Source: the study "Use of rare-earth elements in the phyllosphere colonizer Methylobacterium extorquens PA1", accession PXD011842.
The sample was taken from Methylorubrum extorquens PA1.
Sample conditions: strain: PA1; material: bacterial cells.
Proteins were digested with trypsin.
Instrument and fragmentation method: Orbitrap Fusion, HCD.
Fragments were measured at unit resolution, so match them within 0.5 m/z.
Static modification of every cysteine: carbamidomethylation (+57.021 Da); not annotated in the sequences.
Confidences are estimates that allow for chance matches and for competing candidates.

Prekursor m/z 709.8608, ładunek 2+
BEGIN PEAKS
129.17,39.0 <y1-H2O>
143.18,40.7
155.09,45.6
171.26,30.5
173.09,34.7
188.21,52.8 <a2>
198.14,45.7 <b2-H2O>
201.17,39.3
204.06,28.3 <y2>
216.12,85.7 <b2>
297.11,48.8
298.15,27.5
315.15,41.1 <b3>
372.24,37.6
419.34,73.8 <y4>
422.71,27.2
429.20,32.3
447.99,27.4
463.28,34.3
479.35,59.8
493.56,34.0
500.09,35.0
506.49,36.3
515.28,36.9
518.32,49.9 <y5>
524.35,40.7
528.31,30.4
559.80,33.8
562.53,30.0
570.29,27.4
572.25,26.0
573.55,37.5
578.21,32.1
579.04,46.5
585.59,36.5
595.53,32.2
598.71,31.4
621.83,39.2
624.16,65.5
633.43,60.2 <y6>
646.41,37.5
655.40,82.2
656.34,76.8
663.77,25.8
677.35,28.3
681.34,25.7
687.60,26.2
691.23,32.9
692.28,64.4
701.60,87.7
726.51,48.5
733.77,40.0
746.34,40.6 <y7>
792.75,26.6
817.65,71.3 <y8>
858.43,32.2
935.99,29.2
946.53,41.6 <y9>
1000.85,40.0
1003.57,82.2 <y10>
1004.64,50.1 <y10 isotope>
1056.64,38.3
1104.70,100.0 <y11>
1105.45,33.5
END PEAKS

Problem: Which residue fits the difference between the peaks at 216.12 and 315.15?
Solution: The gap amounts to 99.03; the matching residue is valine (V) at residue mass 99.07.

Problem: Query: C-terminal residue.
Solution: Lysine, i.e. K.

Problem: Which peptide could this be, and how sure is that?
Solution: {"NTVTGEALDVSQGK": "high"}

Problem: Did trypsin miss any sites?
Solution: Zero.